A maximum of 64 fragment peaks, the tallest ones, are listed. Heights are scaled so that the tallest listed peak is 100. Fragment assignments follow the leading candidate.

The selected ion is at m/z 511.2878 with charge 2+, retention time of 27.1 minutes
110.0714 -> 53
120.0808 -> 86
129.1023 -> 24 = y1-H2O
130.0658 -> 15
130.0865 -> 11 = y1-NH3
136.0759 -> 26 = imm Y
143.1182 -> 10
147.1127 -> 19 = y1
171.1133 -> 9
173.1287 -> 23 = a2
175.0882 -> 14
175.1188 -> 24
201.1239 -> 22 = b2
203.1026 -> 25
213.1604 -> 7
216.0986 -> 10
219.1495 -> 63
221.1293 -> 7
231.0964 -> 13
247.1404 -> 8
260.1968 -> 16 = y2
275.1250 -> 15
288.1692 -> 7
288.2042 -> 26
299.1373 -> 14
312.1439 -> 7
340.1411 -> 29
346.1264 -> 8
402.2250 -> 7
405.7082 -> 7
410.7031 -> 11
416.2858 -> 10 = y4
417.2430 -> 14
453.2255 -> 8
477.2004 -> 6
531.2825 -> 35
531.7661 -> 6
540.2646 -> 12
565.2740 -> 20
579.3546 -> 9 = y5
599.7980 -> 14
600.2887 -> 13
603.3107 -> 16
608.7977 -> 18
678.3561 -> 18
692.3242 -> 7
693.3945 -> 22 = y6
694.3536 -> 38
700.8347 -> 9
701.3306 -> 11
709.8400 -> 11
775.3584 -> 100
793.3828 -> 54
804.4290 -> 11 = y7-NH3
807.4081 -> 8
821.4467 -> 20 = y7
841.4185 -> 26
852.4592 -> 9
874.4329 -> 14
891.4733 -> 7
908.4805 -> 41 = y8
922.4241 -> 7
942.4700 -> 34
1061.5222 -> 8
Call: LSQNYGVLK
Probability correct: 0.99
Alternative assignments: none
Formula: C46H76N12O14 | Monoisotopic mass: 1020.5604 Da | Precursor mass error: +0.6 ppm | Bonds covered: 7 of 8 | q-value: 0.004 | From protein: Peroxiredoxin-2 (Prdx2, Q61171) | Protein positions: 111-119 | Species: Mus musculus

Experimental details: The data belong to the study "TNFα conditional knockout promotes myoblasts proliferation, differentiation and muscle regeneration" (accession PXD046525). The sample comes from Mus musculus. Sample details: material: primary myoblasts; genotype: floxed control (Tnf flox); time: 2 days differentiation; extract: cytoplasmic protein fraction. Proteins were cut into peptides with trypsin. Setup: Orbitrap Exploris 480, HCD.